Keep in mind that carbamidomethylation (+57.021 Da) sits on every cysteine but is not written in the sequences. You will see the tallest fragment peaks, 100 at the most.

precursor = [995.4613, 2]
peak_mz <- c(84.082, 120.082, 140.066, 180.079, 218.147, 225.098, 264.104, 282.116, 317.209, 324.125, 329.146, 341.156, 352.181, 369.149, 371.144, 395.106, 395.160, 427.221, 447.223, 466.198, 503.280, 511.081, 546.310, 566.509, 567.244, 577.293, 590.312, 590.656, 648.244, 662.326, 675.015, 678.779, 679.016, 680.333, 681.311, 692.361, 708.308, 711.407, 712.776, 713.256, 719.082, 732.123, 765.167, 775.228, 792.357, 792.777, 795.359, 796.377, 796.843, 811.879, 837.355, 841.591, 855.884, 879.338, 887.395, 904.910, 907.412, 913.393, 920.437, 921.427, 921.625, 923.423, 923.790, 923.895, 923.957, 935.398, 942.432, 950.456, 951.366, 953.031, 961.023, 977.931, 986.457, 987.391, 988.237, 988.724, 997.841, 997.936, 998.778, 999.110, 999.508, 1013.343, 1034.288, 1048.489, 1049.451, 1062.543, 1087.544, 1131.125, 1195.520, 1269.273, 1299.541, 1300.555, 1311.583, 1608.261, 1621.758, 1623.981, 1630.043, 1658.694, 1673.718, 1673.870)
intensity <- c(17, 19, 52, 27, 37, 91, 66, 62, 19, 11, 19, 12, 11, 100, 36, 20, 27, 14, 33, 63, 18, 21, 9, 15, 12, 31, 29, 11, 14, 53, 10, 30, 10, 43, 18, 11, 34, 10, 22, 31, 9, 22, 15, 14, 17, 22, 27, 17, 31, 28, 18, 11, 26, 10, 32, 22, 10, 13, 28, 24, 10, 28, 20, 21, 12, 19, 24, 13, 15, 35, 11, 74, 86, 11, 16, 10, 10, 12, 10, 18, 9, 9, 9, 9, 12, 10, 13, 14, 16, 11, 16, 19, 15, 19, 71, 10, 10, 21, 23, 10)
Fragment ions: 218.147 y2 +AK, 503.280 y5 +GEV, 590.312 y6 +S, 920.437 y9 +NDT, 1048.489 y10 +Q, 1621.758 y15, 923.423 y17++ +HS, 282.116 b3 +GSH, 369.149 b4 +S, 466.198 b5 +P, 567.244 b6 +T, 680.333 b7 +L, 795.359 b8 +D, 942.432 b9 +F, 1299.541 b12 +QND, 1673.718 b16, 837.355 b16++, 264.104 b3-H2O, 662.326 b7-H2O, 913.393 b18-H2O++, 341.156 a4, 986.457 precursor-H2O++, 84.082 imm. K-NH3, 120.082 imm. F, 1300.555 b12 iso1
Candidate: GSHSPTLDFQNDTSGEVAK [99%]
Mods: none; Molecular formula: C83H128N24O33; Theoretical neutral mass: 1988.9076 Da; Precursor mass error: +0.2 ppm; Matched intensity: 38%; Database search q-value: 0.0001; Organism: Haloferax mediterranei; Stretches of unproven order: G1-S2, N11-D12, G15-E16, A18-K19

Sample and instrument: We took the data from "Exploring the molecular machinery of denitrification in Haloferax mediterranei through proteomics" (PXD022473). This one is from Haloferax mediterranei ATCC 33500. Recorded for this sample: strain: R-4 (ATCC 33500); material: membrane fraction (detergent micelles); genotype: wild type; treatment: anaerobic with 50 mM nitrate (denitrifying); time: 6 days anaerobic incubation; medium: 20% salt water with 0.5% yeast extract; extract: Triton X-100 solubilised membrane proteins; method: reversed-phase peptide LC, positive ESI QTOF, Auto MS/MS. Proteins were subjected to digestion with trypsin. Spectra were acquired by CID fragmentation.